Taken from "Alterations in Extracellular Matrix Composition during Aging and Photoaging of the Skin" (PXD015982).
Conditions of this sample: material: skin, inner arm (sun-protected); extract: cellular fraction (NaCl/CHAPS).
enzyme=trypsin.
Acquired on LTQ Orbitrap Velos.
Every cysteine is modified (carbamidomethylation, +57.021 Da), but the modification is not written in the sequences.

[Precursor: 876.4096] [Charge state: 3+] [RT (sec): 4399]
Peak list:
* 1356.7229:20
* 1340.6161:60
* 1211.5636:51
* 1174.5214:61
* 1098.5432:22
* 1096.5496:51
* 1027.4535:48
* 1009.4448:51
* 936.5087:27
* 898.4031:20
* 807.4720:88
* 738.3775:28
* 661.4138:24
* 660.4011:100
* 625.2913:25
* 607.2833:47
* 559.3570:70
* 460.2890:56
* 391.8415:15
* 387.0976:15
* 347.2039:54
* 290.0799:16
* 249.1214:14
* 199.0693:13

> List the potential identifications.
ETGLSHLCEFIEDCEFTVLATR (almost certain)

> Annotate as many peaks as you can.
- 347.20: y3
- 460.29: y4
- 559.36: y5
- 660.40: y6
- 807.47: y7
- 936.51: y8
- 1096.55: y9
- 1211.56: y10
- 1340.62: y11
- 625.29: b6
- 738.38: b7
- 898.40: b8
- 1027.45: b9
- 1174.52: b10
- 607.28: b6-H2O
- 1009.44: b9-H2O
- 249.12: int. FT
- 290.08: int. CE

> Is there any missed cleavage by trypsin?
None.